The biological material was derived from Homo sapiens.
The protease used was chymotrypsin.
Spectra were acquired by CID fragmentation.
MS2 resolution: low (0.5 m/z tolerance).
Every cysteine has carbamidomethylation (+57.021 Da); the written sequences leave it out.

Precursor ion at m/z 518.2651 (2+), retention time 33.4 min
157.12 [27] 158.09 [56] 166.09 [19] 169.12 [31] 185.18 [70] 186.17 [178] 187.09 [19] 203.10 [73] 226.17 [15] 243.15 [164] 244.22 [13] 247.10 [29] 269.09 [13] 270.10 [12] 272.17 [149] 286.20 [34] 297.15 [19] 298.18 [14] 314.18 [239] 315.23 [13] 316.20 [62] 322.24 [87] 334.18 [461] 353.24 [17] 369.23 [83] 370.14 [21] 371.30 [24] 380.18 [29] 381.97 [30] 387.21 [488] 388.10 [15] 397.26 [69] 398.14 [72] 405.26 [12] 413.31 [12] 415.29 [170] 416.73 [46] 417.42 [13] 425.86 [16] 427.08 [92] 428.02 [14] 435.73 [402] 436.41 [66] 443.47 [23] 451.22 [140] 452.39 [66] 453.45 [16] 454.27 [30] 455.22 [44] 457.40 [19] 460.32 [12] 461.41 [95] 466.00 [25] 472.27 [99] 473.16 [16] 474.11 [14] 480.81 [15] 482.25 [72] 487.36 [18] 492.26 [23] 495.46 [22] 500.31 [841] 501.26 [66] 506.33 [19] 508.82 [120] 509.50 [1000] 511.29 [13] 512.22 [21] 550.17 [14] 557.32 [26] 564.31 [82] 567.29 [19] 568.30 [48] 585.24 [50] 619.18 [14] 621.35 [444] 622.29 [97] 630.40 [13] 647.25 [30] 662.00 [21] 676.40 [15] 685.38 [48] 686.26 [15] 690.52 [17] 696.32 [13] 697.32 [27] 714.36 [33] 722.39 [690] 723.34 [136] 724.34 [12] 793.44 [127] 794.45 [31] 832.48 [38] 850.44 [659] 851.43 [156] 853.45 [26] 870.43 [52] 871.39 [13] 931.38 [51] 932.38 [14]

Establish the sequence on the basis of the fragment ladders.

In neutral form, the 2+ precursor at m/z 518.2651 has a mass of 1034.516 Da.

The y ions, taken from the C-terminus, build up from water plus a proton (19.018):
y2 322.24: +303.22 = maybe F + R, or M(+15.99) + R; order not shown
y3 451.22: +128.98 = E
y4 564.31: +113.09 = L/I
y5 621.35: +57.04 = G
y6 722.39: +101.04 = T
y7 793.44: +71.05 = A
y8 850.44: +57.00 = G
Subtracting the last y ion from MH+: 185.08 = maybe A + N, or G + K/Q; order not shown

b series, read from the N-terminus, starting from a proton (1.007):
b2 186.17: +185.16 = maybe A + N, or G + K/Q; order not shown
b3 243.15: +56.98 = G
b4 314.18: +71.03 = A
b5 415.29: +101.11 = T
b6 472.27: +56.98 = G
b7 585.24: +112.97 = L/I
b8 714.36: +129.12 = E
b9 870.43: +156.07 = R
From the last b ion to the whole peptide (MH+, less water): 147.08 = F

Putting the steps together: {185.16}GATGLERF. This is not a full sequence. Any L could be I.

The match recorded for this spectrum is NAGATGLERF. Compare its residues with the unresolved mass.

NA accounts for the 185.16 gap (calc. 185.080).
Its calculated mass is 1034.515 Da, and the precursor gives 1034.516.

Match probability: 0.99
Peak labels: {"158.09": "a2", "169.12": "b2-NH3", "186.17": "b2", "243.15": "b3", "286.20": "a4", "314.18": "b4", "322.24": "y2", "398.14": "b5-NH3", "415.29": "b5", "435.73": "b9^2", "451.22": "y3", "454.27": "b6-H2O", "455.22": "b6-NH3", "461.41": "y9^2", "472.27": "b6", "473.16": "b6+i", "509.50": "p-H2O^2", "557.32": "a7", "564.31": "y4", "568.30": "b7-NH3", "585.24": "b7", "621.35": "y5", "622.29": "y5+i", "697.32": "b8-NH3", "714.36": "b8", "722.39": "y6", "723.34": "y6+i", "793.44": "y7", "794.45": "y7+i", "832.48": "y8-H2O", "850.44": "y8", "851.43": "y8+i", "853.45": "b9-NH3", "870.43": "b9", "871.39": "b9+i"}